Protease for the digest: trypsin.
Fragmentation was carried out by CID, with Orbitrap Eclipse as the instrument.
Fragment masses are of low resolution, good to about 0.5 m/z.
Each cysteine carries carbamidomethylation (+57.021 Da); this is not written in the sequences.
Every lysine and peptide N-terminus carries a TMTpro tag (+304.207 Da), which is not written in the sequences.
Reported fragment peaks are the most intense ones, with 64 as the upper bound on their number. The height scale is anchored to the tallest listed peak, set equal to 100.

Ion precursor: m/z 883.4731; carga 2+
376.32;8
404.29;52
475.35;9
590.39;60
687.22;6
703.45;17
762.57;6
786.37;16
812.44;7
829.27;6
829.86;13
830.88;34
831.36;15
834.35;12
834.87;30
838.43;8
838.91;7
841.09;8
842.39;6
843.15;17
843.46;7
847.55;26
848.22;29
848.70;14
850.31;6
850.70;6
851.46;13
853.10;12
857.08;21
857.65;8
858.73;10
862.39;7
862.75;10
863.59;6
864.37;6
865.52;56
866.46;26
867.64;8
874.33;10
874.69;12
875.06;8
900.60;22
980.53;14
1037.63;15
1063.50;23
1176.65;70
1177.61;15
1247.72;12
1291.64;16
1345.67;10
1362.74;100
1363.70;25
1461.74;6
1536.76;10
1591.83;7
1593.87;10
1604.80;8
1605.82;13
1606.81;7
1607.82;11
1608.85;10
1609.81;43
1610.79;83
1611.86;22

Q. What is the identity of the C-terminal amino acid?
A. R = arginine.

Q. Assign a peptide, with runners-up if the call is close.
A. VADLYNGPIDQTR
P(correct): 0.99
Lower-ranked matches: none

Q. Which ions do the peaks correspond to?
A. a1 = 376.32, y3 or b1 = 404.29, b2 = 475.35, b3 = 590.39, b4 = 703.45, y7 = 786.37, a5 = 838.43, precursor-H2O²⁺ = 874.69, y8 = 900.60, b6 = 980.53, b7 = 1037.63, y9 = 1063.50, y10 = 1176.65, y10 isotope = 1177.61, b9 = 1247.72, y11 = 1291.64, b10-NH3 or y12-NH3 = 1345.67, y12 or b10 = 1362.74, b12 = 1591.83

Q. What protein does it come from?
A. cAMP-binding proteins-catabolite gene activator and regulatory subunit of cAMP-dependent protein kinase (KY5_2744, A0A291Q809), residues 254 to 266.

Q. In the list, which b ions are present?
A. b2, b3, b4, b6, b7, b9 and b12.